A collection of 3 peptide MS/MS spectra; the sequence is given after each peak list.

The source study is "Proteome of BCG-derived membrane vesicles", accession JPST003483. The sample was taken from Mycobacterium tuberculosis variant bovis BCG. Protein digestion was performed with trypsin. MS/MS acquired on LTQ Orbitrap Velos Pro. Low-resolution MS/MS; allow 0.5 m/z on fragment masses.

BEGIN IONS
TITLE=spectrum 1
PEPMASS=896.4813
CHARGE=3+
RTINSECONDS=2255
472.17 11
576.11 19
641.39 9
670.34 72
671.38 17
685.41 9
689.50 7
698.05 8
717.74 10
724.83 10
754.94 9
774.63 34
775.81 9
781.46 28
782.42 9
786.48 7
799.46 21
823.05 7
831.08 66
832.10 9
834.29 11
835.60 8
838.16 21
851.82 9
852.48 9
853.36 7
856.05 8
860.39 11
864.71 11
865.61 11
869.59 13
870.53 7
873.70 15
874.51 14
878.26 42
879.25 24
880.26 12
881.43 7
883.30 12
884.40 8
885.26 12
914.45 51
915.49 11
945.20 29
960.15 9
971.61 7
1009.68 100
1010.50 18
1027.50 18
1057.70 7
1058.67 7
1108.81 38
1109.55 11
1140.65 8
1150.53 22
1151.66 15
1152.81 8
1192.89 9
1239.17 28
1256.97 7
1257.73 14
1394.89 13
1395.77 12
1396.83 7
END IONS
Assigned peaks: 1009.68 (b19²⁺) | 670.34 (y6) | 831.08 (b16²⁺) | 914.45 (y8) | 1108.81 (b21²⁺) | 774.63 (b15²⁺) | 945.20 (b18²⁺) | 781.46 (y7-H2O) | 799.46 (y7) | 1027.50 (y9) | 671.38 (y6 13C) | 915.49 (y8 13C) | 472.17 (y4) | 717.74 (b14²⁺) | 1192.89 (b23²⁺) | 782.42 (y7-H2O 13C) | 1140.65 (y10) | 1256.97 (b24²⁺)
Top hit: FDAAVVAVHPDQALLLLDEPTPAER, probability 0.90
Mass error: +9.5 ppm
Bond coverage: 9 of 24
Neutral mass: 2686.422 Da

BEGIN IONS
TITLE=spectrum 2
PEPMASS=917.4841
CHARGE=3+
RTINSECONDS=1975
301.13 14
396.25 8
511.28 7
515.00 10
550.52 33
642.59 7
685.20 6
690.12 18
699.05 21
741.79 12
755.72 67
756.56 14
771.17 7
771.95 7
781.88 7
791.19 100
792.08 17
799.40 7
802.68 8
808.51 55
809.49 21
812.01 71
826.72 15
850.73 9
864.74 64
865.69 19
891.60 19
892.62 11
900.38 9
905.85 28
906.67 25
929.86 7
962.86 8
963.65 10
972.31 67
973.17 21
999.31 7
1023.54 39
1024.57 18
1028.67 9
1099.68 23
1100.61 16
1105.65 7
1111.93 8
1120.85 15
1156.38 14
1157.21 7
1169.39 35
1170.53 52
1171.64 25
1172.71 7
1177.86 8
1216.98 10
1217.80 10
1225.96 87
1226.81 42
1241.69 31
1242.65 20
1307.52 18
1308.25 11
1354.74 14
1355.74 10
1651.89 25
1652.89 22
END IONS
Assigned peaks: 791.19 (b15²⁺) | 1225.96 (y23²⁺) | 972.31 (b18²⁺) | 755.72 (b14²⁺) | 864.74 (b16²⁺) | 808.51 (y7) | 1170.53 (y10) | 1023.54 (y9) | 1169.39 (y22²⁺) | 550.52 (b10²⁺) | 1241.69 (y11) | 1651.89 (y15) | 1171.64 (y10 13C) | 1099.68 (b10) | 1652.89 (y15 13C) | 699.05 (b13²⁺) | 809.49 (y7 13C) | 1242.65 (y11 13C) | 891.60 (b8) | 690.12 (b13-H2O²⁺) | 1024.57 (y9 13C) | 1307.52 (y24²⁺) | 1100.61 (b10 13C) | 1120.85 (b21²⁺) | 826.72 (y15²⁺) | 1354.74 (y12) | 301.13 (b2) | 892.62 (b8 13C) | 1355.74 (y12 13C) | 515.00 (b9²⁺) | 1028.67 (b9) | 1177.86 (b22²⁺) | 396.25 (b3-H2O) | 781.88 (b15-H2O²⁺) | 999.31 (y18²⁺) | 511.28 (y4) | 642.59 (b12²⁺)
Top hit: HYIGGLLHHAPSLLAFTNPTVNSYK, probability 0.99
Mass error: -1.3 ppm
Bond coverage: 15 of 24
Neutral mass: 2749.430 Da

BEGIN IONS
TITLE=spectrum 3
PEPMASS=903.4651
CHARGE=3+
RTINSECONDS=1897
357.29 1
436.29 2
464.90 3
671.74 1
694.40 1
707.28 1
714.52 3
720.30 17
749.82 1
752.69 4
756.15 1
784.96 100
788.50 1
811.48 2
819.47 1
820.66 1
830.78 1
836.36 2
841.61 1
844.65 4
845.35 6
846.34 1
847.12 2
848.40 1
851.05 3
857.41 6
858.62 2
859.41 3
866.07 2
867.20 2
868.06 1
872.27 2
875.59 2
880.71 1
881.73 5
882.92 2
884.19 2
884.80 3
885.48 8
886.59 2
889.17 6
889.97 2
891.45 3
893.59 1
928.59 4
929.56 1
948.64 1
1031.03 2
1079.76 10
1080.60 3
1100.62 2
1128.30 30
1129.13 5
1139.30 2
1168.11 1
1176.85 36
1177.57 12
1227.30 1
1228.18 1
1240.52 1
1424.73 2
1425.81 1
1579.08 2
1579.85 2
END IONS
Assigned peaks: 784.96 (y22³⁺) | 1176.85 (y22²⁺) | 1128.30 (y21²⁺) | 720.30 (y20³⁺) | 1079.76 (y20²⁺) | 752.69 (y21³⁺) | 928.59 (y8) | 851.05 (y24³⁺) | 884.80 (y16²⁺) | 464.90 (y8²⁺) | 1100.62 (y10) | 929.56 (y8 13C)
Top hit: TGPTPPPPPVEQPAELGDPAHTSLFR, probability 0.90
Mass error: +4.8 ppm
Bond coverage: 7 of 25
Neutral mass: 2707.373 Da